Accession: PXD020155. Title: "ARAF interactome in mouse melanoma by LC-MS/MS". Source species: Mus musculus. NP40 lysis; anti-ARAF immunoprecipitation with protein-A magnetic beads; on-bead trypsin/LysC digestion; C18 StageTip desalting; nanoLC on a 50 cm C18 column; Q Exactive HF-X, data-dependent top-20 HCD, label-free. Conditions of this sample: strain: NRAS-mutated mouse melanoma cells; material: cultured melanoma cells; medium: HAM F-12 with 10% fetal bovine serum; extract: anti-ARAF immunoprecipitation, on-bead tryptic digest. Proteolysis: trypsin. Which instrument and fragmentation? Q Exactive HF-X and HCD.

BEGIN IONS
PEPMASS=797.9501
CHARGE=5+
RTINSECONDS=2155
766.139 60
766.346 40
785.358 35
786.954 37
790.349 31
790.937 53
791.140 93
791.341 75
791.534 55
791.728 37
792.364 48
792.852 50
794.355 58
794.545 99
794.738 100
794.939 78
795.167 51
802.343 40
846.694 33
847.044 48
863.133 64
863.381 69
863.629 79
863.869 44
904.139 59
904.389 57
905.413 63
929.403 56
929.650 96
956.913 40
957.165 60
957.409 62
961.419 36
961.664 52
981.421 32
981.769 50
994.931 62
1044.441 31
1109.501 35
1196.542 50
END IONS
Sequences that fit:
1) GSQTYHQGGQFEQHFQHGGYQYSHSGFGQGRHYTS 0.60
Precursor neutral mass: 3984.714 Da
Explained peaks:
905.413,y8
1109.501,y10
1196.542,y11
994.931,y18 2+
846.694,y22 3+
981.421,y25 3+
802.343,b7
1044.441,b10
929.403,y16-NH3 2+
957.409,y17-H2O 2+
794.355,p-H2O 5+
794.545,p-NH3 5+